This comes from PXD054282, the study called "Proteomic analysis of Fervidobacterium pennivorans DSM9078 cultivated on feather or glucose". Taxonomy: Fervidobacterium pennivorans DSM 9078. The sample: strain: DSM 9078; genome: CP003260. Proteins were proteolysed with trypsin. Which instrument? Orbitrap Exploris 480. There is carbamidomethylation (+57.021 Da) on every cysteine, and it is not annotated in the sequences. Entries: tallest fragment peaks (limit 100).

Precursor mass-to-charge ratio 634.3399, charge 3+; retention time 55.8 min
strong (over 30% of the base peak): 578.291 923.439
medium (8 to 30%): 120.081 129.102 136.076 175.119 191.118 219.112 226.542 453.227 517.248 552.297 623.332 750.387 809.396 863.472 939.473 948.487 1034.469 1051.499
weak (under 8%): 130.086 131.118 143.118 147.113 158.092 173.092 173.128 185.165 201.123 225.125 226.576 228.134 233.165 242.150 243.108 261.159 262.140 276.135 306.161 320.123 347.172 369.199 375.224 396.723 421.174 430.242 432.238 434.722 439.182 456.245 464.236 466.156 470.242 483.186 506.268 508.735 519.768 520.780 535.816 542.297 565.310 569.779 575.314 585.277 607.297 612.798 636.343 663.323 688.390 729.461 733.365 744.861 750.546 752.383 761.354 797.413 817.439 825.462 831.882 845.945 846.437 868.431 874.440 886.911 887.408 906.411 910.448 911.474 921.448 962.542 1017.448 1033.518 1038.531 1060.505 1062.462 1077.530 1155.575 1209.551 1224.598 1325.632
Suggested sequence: GLKHVSDMAVLNANYLR
Confidence: near certain
Alternative assignments: none in contention
Formula: C83H137N25O24S
Calculated monoisotopic mass: 1899.9989 Da
Error: -0.5 ppm
Share of listed intensity explained: 19%
Cleavages seen: 9 of 16
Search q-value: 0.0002
Protein: Probable glycine dehydrogenase (decarboxylating) subunit 2 (gcvPB, H9UCE6)
Species: Fervidobacterium pennivorans
Precursor neutral mass: 1899.998 Da
Annotated peaks: y1 at 175.119 | y4 at 565.310 | y5 at 636.343 | y6 at 750.387 | y7 at 863.472 | y7^2 at 432.238 | y8 at 962.542 | y13^2 at 733.365 | b7^2 at 369.199 | b8 at 868.431 | b8^2 at 434.722 | b9 at 939.473 | b9^2 at 470.242 | b10 at 1038.531 | b10^2 at 519.768 | y1-NH3 at 158.092 | y7-NH3 at 846.437 | b9-H2O at 921.448 | a2 at 143.118 | a9 at 911.474 | Y immonium at 136.076